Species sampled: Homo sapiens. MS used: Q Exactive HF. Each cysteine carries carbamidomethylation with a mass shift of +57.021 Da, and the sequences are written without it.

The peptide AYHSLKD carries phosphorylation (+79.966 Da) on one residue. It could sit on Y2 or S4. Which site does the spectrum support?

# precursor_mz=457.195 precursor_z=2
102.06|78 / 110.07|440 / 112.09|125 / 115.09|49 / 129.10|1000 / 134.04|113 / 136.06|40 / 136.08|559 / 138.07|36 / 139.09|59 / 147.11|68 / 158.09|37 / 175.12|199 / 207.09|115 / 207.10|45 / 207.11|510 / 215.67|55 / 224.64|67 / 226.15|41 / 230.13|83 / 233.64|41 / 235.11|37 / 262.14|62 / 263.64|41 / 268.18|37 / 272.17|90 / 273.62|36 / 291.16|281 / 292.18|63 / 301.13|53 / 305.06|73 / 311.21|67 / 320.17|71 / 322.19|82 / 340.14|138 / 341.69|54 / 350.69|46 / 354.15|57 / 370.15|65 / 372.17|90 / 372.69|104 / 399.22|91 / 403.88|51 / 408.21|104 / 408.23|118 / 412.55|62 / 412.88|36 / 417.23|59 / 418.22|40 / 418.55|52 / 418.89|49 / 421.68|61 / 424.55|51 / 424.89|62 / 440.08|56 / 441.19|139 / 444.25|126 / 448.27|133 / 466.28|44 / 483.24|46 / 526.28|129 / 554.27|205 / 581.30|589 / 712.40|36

S4 accounts for b2 at 235.11, y5 2+ at 340.14 and b3 at 372.17, which Y2 cannot do. Position of the modification: S4. Written out: AYHS[+79.9663]LKD.

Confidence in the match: secure, 99%
Fragment matches:
mz,ion
110.07,immonium H
134.04,y1
136.08,immonium Y
207.11,a2
235.11,b2
262.14,y2
291.16,y5-H3PO4 2+
301.13,internal-YH
305.06,internal-HS[+79.9663]
340.14,y5 2+
341.69,b6-H3PO4 2+
354.15,b3-H2O
372.17,b3
372.69,y6-H3PO4 2+
408.21,p-H3PO4 2+
421.68,y6 2+
441.19,b4-H3PO4
444.25,y4-H3PO4
554.27,b5-H3PO4
581.30,y5-H3PO4